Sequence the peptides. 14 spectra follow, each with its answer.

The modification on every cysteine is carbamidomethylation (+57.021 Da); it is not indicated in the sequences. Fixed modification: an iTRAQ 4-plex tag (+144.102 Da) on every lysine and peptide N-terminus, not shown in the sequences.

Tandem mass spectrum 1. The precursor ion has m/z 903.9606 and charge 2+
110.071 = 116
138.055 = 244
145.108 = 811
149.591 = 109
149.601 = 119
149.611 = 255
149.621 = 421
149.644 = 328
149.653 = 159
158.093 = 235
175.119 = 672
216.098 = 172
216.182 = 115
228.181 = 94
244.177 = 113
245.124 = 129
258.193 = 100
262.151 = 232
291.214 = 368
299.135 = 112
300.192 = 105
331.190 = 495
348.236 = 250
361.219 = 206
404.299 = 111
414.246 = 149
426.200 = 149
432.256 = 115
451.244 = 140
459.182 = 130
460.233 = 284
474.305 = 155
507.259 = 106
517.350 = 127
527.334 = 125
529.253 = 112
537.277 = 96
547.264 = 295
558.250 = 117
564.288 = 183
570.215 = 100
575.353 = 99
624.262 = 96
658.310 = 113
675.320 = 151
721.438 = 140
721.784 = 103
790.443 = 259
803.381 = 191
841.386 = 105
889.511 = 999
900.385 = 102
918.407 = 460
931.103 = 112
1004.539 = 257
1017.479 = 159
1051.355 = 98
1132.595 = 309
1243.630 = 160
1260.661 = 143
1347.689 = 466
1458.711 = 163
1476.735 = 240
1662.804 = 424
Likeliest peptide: WESQQDVSQTLVSR, 99%
Calculated mass: 1805.9030 Da
Protein: Kinesin family member 13B (Kif13b, A0A286YCV9)
Protein positions: 1407-1420
Annotation: 145.108: tag ion, 158.093: y1-NH3, 175.119: y1, 216.098: internal SQ, 245.124: y2-NH3, 262.151: y2, 300.192: internal LVS, 331.190: b1, 361.219: y3, 459.182: internal SQQD, 460.233: b2, 474.305: y4, 529.253: b3-H2O, 547.264: b3, 575.353: y5, 675.320: b4, 790.443: y7, 803.381: b5, 889.511: y8, 918.407: b6, 1004.539: y9, 1017.479: b7, 1132.595: y10, 1243.630: y11-NH3, 1260.661: y11, 1347.689: y12, 1458.711: y13-H2O, 1476.735: y13

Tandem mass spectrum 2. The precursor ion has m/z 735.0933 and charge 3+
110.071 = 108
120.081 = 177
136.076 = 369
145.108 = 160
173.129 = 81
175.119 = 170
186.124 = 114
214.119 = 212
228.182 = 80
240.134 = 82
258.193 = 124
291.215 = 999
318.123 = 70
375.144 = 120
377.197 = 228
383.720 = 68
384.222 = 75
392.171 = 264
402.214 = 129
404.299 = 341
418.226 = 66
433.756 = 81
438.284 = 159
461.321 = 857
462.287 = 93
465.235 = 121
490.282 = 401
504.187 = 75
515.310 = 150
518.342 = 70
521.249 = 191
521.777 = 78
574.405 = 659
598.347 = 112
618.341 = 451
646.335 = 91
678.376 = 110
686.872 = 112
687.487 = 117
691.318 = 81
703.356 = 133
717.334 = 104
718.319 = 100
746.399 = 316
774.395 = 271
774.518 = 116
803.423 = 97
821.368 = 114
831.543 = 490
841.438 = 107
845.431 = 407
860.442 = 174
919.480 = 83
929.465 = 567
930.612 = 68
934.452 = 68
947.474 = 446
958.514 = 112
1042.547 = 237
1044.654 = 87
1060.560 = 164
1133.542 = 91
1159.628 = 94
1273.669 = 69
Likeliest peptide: TMIQQGGSIVNVGSIIGLK, 99%
Calculated mass: 2202.2650 Da
Protein: 3-oxoacyl-[acyl-carrier-protein] reductase (Cbr4, Q91VT4)
Protein positions: 121-139
Annotation: 145.108: tag ion, 186.124: internal VN-CO, 214.119: internal VN, 291.215: y1, 377.197: b2, 404.299: y2, 461.321: y3, 462.287: a3, 490.282: b3, 574.405: y4, 618.341: b4, 687.487: y5, 746.399: b5, 774.518: y6, 803.423: b6, 831.543: y7, 860.442: b7, 919.480: a8, 929.465: b8-H2O, 930.612: y8, 947.474: b8, 1042.547: b9-H2O, 1044.654: y9, 1060.560: b9, 1159.628: b10, 1273.669: b11

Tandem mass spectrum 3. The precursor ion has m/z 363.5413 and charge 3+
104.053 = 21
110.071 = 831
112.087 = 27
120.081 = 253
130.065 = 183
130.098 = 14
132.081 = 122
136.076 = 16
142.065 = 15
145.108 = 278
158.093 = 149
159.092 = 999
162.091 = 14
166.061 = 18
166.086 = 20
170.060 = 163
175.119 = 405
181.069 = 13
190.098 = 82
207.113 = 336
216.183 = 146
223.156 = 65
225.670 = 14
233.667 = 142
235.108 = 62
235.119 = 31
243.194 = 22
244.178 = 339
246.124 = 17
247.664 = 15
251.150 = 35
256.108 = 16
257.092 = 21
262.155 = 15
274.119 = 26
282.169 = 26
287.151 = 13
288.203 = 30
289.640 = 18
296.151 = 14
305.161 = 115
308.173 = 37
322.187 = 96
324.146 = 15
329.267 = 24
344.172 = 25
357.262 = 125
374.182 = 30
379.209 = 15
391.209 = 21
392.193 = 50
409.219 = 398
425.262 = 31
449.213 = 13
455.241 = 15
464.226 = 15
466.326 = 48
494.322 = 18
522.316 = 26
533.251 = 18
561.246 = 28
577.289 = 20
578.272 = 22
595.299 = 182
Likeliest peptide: VLHFCLR, 95%
Calculated mass: 1087.6083 Da
Protein: Myotubularin-related protein 12 (Mtmr12, Q80TA6)
Protein positions: 149-155
Annotation: 110.071: immonium H, 112.087: immonium R-NH3, 120.081: immonium F, 145.108: tag ion, 158.093: y1-NH3, 175.119: y1, 216.183: a1, 223.156: internal LH-CO, 244.178: b1, 247.664: b3²⁺, 251.150: internal LH, 288.203: y2, 289.640: y4-NH3²⁺, 329.267: a2, 357.262: b2, 466.326: a3, 494.322: b3, 577.289: y4-H2O, 578.272: y4-NH3, 595.299: y4

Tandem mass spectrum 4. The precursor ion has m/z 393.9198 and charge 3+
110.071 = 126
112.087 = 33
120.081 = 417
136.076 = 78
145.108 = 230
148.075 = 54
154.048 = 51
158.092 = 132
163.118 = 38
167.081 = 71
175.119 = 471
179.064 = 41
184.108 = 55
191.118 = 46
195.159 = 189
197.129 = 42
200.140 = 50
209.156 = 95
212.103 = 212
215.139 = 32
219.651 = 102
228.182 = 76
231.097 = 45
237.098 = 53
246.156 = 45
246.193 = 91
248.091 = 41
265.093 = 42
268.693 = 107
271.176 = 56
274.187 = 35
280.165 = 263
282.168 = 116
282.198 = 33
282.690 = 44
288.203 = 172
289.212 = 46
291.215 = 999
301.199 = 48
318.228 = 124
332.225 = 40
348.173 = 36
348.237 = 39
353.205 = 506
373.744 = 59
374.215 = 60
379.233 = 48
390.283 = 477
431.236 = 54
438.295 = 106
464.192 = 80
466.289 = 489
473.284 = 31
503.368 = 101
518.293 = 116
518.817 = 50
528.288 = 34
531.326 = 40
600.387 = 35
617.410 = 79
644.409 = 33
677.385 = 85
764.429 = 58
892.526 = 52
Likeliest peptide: HAIPNLVK, 99%
Calculated mass: 1178.7379 Da
Annotation: 110.071: immonium H, 145.108: tag ion, 184.108: internal PN-CO, 212.103: internal PN, 274.187: y1-NH3, 282.168: b1, 291.215: y1, 353.205: b2, 390.283: y2, 438.295: a3, 466.289: b3, 503.368: y3, 600.387: y4-NH3, 617.410: y4, 677.385: b5

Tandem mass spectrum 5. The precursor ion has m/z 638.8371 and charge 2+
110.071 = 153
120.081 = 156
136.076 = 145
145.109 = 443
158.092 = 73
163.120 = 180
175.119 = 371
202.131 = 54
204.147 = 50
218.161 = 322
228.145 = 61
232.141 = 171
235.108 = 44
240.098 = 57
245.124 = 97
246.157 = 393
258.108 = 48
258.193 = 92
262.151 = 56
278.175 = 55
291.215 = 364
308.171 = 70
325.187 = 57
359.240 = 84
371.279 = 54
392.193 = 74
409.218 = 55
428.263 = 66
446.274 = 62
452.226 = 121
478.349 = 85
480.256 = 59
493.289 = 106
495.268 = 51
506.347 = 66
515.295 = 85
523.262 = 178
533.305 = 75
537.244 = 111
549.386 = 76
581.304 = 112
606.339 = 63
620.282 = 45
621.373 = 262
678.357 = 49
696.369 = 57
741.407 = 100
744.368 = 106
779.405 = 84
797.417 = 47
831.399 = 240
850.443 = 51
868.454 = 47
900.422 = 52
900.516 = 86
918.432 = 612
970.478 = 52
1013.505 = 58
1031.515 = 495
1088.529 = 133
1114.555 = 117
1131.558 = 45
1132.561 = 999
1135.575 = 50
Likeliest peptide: TISSYTAFSR, 99%
Calculated mass: 1275.6581 Da
Protein: Pre-mRNA-processing-splicing factor 8 (Prpf8, Q99PV0)
Protein positions: 1926-1935
Annotation: 120.081: immonium F, 136.076: immonium Y, 145.109: tag ion, 158.092: y1-NH3, 175.119: y1, 218.161: a1, 235.108: internal FS, 245.124: y2-NH3, 246.157: b1, 262.151: y2, 359.240: b2, 392.193: y3-NH3, 409.218: y3, 428.263: b3-H2O, 446.274: b3, 480.256: y4, 515.295: b4-H2O, 533.305: b4, 581.304: y5, 678.357: b5-H2O, 696.369: b5, 744.368: y6, 779.405: b6-H2O, 797.417: b6, 831.399: y7, 850.443: b7-H2O, 868.454: b7, 900.422: y8-H2O, 918.432: y8, 1013.505: y9-H2O, 1031.515: y9

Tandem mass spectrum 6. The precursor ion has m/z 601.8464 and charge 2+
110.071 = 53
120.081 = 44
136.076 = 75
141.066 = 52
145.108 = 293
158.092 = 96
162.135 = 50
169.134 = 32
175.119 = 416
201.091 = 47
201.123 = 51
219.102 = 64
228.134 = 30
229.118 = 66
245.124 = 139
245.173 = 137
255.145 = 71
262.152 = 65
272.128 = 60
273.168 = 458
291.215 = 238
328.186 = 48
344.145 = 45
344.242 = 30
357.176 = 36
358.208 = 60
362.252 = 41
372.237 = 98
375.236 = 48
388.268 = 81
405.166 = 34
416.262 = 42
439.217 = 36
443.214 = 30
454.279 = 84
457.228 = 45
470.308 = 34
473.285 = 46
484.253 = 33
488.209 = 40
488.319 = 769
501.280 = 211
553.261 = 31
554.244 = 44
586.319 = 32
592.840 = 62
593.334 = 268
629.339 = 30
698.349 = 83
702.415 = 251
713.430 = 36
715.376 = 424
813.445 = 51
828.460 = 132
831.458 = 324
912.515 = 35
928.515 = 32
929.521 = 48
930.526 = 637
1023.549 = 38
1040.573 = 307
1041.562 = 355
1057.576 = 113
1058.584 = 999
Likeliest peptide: QVEVDLLSR, 99%
Calculated mass: 1201.6788 Da
Protein: Ceramide synthase 2 (Cers2, Q924Z4)
Protein positions: 97-105
Annotation: 145.108: tag ion, 158.092: y1-NH3, 175.119: y1, 201.123: internal LS, 229.118: internal VE, 245.124: y2-NH3, 245.173: a1, 262.152: y2, 273.168: b1, 328.186: internal VEV, 344.145: internal EVD, 344.242: a2, 358.208: y3-NH3, 372.237: b2, 375.236: y3, 443.214: internal VEVD, 457.228: internal EVDL, 470.308: y4-H2O, 473.285: a3, 484.253: b3-NH3, 488.319: y4, 501.280: b3, 586.319: y5-NH3, 592.840: precursor-H2O²⁺, 593.334: precursor-NH3²⁺, 698.349: b5-NH3, 702.415: y6, 715.376: b5, 813.445: y7-H2O, 828.460: b6, 831.458: y7, 912.515: y8-H2O, 930.526: y8

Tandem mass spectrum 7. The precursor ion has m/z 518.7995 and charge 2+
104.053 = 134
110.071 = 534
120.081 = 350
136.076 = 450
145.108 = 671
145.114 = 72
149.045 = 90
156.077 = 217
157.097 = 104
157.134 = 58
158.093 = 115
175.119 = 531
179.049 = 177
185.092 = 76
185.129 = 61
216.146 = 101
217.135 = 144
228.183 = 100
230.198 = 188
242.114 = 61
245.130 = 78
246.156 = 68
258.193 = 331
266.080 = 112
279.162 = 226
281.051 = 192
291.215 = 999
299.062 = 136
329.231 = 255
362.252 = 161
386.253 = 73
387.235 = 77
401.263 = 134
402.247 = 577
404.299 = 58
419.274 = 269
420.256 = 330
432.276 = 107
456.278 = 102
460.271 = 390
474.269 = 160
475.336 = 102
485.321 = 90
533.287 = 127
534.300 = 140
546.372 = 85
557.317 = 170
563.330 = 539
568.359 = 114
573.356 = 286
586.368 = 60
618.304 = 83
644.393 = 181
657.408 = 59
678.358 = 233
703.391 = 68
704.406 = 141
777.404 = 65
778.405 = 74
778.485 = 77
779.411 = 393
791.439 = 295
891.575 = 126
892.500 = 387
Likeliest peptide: ITDFGLAR, 99%
Calculated mass: 1035.5835 Da
Annotation: 120.081: immonium F, 145.108: tag ion, 158.093: y1-NH3, 175.119: y1, 230.198: a1, 246.156: y2, 258.193: b1, 474.269: b3, 563.330: y5, 678.358: b5, 779.411: y7, 791.439: b6

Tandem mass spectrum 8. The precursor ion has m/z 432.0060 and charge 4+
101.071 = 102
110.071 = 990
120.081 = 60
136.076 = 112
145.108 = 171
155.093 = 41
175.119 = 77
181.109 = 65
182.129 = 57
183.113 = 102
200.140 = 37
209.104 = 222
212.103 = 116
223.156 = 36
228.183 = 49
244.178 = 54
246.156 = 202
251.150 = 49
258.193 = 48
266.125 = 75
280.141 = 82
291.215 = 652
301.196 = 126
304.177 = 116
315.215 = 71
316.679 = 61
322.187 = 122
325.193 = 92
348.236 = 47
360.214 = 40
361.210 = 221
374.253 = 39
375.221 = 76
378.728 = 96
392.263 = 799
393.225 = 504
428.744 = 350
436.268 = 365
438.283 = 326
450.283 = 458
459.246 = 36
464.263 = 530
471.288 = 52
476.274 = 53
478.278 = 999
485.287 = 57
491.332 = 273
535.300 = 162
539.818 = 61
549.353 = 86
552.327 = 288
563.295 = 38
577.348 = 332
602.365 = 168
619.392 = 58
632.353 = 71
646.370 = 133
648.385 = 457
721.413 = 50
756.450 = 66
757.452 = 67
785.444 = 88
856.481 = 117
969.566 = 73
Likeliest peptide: RERVALAEDHLK, 90%
Calculated mass: 1723.9937 Da
Protein: Cilia- and flagella- associated protein 210 (Cfap210, A0JLY1)
Protein positions: 203-214
Annotation: 110.071: immonium H, 393.225: y5²⁺, 428.744: y6²⁺, 485.287: y7²⁺, 785.444: y5, 856.481: y6, 969.566: y7

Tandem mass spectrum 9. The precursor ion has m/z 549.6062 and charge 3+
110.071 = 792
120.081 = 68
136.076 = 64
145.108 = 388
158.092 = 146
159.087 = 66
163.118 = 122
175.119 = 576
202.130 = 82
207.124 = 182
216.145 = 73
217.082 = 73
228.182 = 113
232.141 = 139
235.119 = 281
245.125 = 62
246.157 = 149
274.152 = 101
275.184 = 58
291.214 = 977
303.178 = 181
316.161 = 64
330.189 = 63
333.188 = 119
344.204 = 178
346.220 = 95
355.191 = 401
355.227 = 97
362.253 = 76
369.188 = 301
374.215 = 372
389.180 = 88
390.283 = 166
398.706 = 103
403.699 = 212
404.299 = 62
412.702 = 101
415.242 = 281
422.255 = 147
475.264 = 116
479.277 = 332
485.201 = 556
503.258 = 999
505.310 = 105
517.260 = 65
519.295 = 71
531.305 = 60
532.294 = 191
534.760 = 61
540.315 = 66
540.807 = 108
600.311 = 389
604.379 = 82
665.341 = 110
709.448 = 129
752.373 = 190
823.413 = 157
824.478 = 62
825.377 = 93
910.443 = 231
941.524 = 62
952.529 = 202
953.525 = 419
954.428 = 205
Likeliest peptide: GTAEPHSASDAGMK, 99%
Calculated mass: 1645.7974 Da
Protein: Lysophosphatidylserine lipase ABHD12 (Abhd12, Q99LR1)
Protein positions: 46-59
Annotation: 110.071: immonium H, 145.108: tag ion, 202.130: b1, 207.124: internal PH-CO, 235.119: internal PH, 275.184: a2, 291.214: y1, 303.178: b2, 346.220: a3, 369.188: b6²⁺, 374.215: b3, 403.699: b7-H2O²⁺, 412.702: b7²⁺, 422.255: y2, 475.264: a4, 479.277: y3, 503.258: b4, 600.311: b5, 665.341: y5, 752.373: y6, 823.413: y7, 910.443: y8

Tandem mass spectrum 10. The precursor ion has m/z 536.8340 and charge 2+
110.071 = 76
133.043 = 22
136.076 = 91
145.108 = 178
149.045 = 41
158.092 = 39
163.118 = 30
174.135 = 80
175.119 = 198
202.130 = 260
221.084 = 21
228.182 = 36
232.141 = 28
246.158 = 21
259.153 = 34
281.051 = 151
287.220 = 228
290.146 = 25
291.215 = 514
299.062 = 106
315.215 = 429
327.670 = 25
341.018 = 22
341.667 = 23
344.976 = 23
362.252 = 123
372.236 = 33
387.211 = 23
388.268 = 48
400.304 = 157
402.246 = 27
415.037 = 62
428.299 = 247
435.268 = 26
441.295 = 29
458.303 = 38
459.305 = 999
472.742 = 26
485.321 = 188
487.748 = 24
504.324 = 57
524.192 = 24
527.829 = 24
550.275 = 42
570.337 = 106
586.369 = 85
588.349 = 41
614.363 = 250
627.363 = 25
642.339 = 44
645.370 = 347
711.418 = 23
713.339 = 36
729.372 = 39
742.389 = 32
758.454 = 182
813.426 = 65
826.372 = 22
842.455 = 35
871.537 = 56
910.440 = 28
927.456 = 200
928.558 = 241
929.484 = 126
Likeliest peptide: GLLGEPAK, 99%
Calculated mass: 1071.6532 Da
Protein: Stabilizer of axonemal microtubules 1 (Saxo1, B1AXP3)
Protein positions: 248-255
Annotation: 145.108: tag ion, 174.135: a1, 202.130: b1, 287.220: a2, 291.215: y1, 315.215: b2, 362.252: y2, 400.304: a3, 428.299: b3, 441.295: y3-H2O, 459.305: y3, 485.321: b4, 527.829: precursor-H2O²⁺, 570.337: y4-H2O, 586.369: a5, 588.349: y4, 614.363: b5, 627.363: y5-H2O, 645.370: y5, 711.418: b6, 758.454: y6, 871.537: y7

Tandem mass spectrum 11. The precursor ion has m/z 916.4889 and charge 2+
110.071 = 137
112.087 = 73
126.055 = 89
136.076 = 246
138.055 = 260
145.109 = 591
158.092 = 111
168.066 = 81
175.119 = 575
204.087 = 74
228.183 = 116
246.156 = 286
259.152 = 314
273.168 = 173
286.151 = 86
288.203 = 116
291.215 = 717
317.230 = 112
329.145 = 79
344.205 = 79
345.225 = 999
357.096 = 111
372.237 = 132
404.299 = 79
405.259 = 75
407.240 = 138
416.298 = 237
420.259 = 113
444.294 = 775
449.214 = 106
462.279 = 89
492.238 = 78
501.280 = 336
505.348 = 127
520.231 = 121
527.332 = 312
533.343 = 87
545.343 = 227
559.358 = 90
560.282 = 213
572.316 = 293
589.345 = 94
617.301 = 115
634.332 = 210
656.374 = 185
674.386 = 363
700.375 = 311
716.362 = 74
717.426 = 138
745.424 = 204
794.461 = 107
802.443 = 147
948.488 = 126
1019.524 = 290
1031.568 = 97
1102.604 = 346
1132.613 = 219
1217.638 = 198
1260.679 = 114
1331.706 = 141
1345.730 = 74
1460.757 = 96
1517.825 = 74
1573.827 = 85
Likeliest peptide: NLEAQIASVQPAYQR, 99%
Calculated mass: 1830.9710 Da
Protein: RIKEN cDNA 2200002J24 gene (2200002J24Rik, Q9D807)
Protein positions: 9-23
Annotation: 112.087: immonium R-NH3, 136.076: immonium Y, 145.109: tag ion, 158.092: y1-NH3, 175.119: y1, 259.152: b1, 286.151: y2-NH3, 329.145: internal EAQ, 372.237: b2, 449.214: y3-NH3, 501.280: b3, 572.316: b4, 617.301: y5-NH3, 634.332: y5, 700.375: b5, 948.488: y8, 1019.524: y9, 1132.613: y10, 1260.679: y11, 1331.706: y12, 1460.757: y13, 1573.827: y14

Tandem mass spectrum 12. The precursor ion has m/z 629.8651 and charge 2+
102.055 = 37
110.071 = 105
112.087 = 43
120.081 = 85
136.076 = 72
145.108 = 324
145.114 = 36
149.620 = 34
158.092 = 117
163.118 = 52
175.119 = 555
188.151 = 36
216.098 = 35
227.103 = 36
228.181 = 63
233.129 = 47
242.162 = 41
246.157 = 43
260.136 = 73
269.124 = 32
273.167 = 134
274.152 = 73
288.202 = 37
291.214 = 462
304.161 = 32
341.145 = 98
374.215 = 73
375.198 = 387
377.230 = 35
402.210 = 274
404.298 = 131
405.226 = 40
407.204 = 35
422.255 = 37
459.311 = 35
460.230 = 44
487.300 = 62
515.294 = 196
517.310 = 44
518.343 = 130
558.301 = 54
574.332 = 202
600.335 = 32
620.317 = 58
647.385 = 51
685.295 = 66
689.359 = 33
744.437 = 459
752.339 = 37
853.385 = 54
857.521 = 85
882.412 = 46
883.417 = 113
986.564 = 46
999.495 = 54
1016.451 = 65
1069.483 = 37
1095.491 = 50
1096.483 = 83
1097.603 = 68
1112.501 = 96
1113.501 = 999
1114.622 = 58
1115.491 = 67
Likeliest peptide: QELPENLK, 99%
Calculated mass: 1257.7172 Da
Annotation: 102.055: immonium E, 145.108: tag ion, 273.167: b1, 291.214: y1, 341.145: internal PEN, 374.215: a2, 402.210: b2, 404.298: y2, 487.300: a3, 515.294: b3, 518.343: y3, 647.385: y4, 744.437: y5, 857.521: y6, 986.564: y7

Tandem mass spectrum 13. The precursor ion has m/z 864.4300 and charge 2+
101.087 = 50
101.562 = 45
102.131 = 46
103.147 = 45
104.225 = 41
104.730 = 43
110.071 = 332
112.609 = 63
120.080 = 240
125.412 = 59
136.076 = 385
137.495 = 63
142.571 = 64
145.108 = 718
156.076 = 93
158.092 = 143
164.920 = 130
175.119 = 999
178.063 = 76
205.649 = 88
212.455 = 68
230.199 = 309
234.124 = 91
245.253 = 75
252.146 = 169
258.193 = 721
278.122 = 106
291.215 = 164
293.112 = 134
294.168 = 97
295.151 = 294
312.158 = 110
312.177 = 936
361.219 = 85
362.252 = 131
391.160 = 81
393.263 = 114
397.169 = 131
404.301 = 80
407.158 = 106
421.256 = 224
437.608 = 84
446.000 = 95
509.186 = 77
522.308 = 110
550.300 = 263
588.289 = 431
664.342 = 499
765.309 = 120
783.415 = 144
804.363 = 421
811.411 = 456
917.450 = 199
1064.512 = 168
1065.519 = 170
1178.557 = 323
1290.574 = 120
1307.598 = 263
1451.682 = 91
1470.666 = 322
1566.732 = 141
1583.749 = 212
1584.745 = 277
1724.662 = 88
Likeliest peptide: LYENFISEFEHR, 99%
Calculated mass: 1726.8437 Da
Protein: 26S proteasome non-ATPase regulatory subunit 13 (Psmd13, Q9WVJ2)
Protein positions: 59-70
Annotation: 110.071: immonium H, 120.080: immonium F, 136.076: immonium Y, 145.108: tag ion, 158.092: y1-NH3, 175.119: y1, 230.199: a1, 258.193: b1, 293.112: internal YE, 294.168: y2-H2O, 295.151: y2-NH3, 312.177: y2, 391.160: internal ENF, 393.263: a2, 407.158: internal YEN, 421.256: b2, 522.308: a3, 550.300: b3, 588.289: y4, 664.342: b4, 783.415: a5, 804.363: y6, 811.411: b5, 917.450: y7, 1064.512: y8, 1065.519: y8 M+1, 1178.557: y9, 1290.574: y10-NH3, 1307.598: y10, 1470.666: y11

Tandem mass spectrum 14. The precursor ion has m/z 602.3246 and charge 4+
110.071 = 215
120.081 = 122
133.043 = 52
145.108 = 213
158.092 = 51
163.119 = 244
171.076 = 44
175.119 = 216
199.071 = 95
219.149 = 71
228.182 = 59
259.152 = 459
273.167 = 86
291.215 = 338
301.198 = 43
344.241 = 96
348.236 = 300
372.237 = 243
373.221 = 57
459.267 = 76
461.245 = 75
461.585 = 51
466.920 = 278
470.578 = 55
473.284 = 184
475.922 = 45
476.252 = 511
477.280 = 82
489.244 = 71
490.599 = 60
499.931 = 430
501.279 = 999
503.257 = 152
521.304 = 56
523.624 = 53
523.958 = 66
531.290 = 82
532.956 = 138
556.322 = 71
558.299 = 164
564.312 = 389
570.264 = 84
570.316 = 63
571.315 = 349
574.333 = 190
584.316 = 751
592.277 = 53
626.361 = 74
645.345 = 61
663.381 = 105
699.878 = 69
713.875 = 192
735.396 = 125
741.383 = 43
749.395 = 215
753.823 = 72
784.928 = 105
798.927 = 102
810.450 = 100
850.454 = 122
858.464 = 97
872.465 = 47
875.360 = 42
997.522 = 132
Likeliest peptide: DRPHEGTRPVHAVFVSEGK, 99%
Calculated mass: 2405.2808 Da
Protein: Coronin-1A (Coro1a, O89053)
Protein positions: 215-233
Annotation: 110.071: immonium H, 120.081: immonium F, 145.108: tag ion, 291.215: y1, 348.236: y2, 459.267: y3-H2O, 476.252: b11³⁺, 477.280: y3, 499.931: b12³⁺, 532.956: b13³⁺, 564.312: y4, 645.345: b10²⁺, 663.381: y5, 713.875: b11²⁺, 749.395: b12²⁺, 798.927: b13²⁺, 810.450: y6, 872.465: b14²⁺

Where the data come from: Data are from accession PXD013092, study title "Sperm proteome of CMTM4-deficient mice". Species of origin: Mus musculus. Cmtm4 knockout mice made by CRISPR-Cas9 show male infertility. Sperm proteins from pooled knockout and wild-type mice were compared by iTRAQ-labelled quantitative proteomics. Recorded for this sample: material: sperm; itraq mix: Cmtm4 knockout and wild type. The proteins underwent trypsin digestion. Acquisition instrument: Q Exactive.